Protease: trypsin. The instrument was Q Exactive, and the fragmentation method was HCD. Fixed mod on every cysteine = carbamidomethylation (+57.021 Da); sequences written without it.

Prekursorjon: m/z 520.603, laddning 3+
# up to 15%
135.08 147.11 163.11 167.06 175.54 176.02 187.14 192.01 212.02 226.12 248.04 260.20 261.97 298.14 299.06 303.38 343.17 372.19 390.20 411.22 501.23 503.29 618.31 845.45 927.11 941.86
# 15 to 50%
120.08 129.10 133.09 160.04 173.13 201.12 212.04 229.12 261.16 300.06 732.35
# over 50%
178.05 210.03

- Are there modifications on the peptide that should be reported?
  No modification to report.

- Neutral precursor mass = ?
  That works out to 1558.787 Da: (m/z − 1.00728) × 3.

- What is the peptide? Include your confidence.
  1. IDSLNATLNDLENK, very high, 99%

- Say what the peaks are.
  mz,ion
147.11,y1+
261.16,y2+
390.20,y3+
503.29,y4+
618.31,y5+
732.35,y6+
845.45,y7+
229.12,b2+
129.10,y1-H2O+
372.19,y3-H2O+
298.14,b3-H2O+
411.22,b4-H2O+
201.12,a2+
343.17,int(LND)

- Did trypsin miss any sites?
  It has none.